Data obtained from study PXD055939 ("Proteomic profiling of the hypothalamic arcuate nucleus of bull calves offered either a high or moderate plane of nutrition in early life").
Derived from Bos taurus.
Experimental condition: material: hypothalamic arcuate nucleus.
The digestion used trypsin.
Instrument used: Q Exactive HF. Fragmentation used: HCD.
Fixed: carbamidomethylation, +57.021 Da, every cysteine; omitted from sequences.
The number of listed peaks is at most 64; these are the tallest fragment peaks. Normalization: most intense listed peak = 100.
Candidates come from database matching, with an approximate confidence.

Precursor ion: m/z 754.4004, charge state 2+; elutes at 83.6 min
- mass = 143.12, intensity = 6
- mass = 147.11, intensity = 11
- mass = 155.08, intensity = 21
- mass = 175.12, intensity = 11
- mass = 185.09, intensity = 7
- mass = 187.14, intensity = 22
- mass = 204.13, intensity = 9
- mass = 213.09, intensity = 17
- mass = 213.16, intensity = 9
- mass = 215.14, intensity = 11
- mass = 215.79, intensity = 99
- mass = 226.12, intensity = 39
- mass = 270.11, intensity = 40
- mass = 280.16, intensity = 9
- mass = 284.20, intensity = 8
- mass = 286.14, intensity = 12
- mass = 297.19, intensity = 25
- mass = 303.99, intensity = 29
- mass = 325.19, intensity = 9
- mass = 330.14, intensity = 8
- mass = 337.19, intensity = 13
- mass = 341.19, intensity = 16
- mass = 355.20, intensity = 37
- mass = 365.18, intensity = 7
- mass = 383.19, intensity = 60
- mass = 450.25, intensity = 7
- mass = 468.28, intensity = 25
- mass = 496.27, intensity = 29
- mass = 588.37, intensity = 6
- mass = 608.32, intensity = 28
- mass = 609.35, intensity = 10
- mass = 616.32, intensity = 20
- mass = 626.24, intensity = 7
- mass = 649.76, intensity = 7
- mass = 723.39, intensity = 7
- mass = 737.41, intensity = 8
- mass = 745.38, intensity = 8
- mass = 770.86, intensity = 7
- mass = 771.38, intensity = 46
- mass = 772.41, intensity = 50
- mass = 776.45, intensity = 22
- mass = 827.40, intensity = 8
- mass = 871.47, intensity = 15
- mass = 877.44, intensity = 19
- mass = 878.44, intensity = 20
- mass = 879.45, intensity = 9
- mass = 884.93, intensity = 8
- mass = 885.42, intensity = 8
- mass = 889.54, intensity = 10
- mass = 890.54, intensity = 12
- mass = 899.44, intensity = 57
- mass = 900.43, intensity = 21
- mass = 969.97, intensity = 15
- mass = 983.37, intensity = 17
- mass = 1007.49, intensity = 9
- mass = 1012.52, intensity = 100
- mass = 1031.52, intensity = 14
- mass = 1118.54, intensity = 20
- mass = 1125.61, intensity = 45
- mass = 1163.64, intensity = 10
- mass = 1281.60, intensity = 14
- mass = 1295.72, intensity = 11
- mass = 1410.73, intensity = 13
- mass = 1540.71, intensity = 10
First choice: PDGLILQYGTAGFR (prob. 99%)
Modifications: none | Calculated monoisotopic mass: 1506.7831 Da | Backbone bonds with an ion: 10 of 13 | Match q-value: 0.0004 | Protein match: Phosphoacetylglucosamine mutase (PGM3, A0A3Q1LUV2) | Protein's organism: Bos taurus | Order taken from the database: G9-T10, A11-F13
Fragment matches:
- mass = 143.12, intensity = 6, label = n/a
- mass = 147.11, intensity = 11, label = n/a
- mass = 155.08, intensity = 21, label = n/a
- mass = 175.12, intensity = 11, label = y1+
- mass = 185.09, intensity = 7, label = a2+
- mass = 187.14, intensity = 22, label = n/a
- mass = 204.13, intensity = 9, label = n/a
- mass = 213.09, intensity = 17, label = b2+
- mass = 213.16, intensity = 9, label = n/a
- mass = 215.14, intensity = 11, label = n/a
- mass = 215.79, intensity = 99, label = n/a
- mass = 226.12, intensity = 39, label = n/a
- mass = 270.11, intensity = 40, label = b3+
- mass = 280.16, intensity = 9, label = n/a
- mass = 284.20, intensity = 8, label = GLI internal
- mass = 286.14, intensity = 12, label = DGL internal
- mass = 297.19, intensity = 25, label = n/a
- mass = 303.99, intensity = 29, label = n/a
- mass = 325.19, intensity = 9, label = n/a
- mass = 330.14, intensity = 8, label = n/a
- mass = 337.19, intensity = 13, label = n/a
- mass = 341.19, intensity = 16, label = n/a
- mass = 355.20, intensity = 37, label = a4+
- mass = 365.18, intensity = 7, label = b4-H2O+
- mass = 383.19, intensity = 60, label = b4+
- mass = 450.25, intensity = 7, label = y4+
- mass = 468.28, intensity = 25, label = a5+
- mass = 496.27, intensity = 29, label = b5+
- mass = 588.37, intensity = 6, label = n/a
- mass = 608.32, intensity = 28, label = y6+
- mass = 609.35, intensity = 10, label = n/a
- mass = 616.32, intensity = 20, label = n/a
- mass = 626.24, intensity = 7, label = n/a
- mass = 649.76, intensity = 7, label = n/a
- mass = 723.39, intensity = 7, label = n/a
- mass = 737.41, intensity = 8, label = n/a
- mass = 745.38, intensity = 8, label = n/a
- mass = 770.86, intensity = 7, label = n/a
- mass = 771.38, intensity = 46, label = y7+
- mass = 772.41, intensity = 50, label = n/a
- mass = 776.45, intensity = 22, label = n/a
- mass = 827.40, intensity = 8, label = n/a
- mass = 871.47, intensity = 15, label = n/a
- mass = 877.44, intensity = 19, label = n/a
- mass = 878.44, intensity = 20, label = n/a
- mass = 879.45, intensity = 9, label = n/a
- mass = 884.93, intensity = 8, label = n/a
- mass = 885.42, intensity = 8, label = n/a
- mass = 889.54, intensity = 10, label = n/a
- mass = 890.54, intensity = 12, label = n/a
- mass = 899.44, intensity = 57, label = y8+
- mass = 900.43, intensity = 21, label = n/a
- mass = 969.97, intensity = 15, label = n/a
- mass = 983.37, intensity = 17, label = n/a
- mass = 1007.49, intensity = 9, label = n/a
- mass = 1012.52, intensity = 100, label = y9+
- mass = 1031.52, intensity = 14, label = n/a
- mass = 1118.54, intensity = 20, label = n/a
- mass = 1125.61, intensity = 45, label = y10+
- mass = 1163.64, intensity = 10, label = n/a
- mass = 1281.60, intensity = 14, label = n/a
- mass = 1295.72, intensity = 11, label = y12+
- mass = 1410.73, intensity = 13, label = y13+
- mass = 1540.71, intensity = 10, label = n/a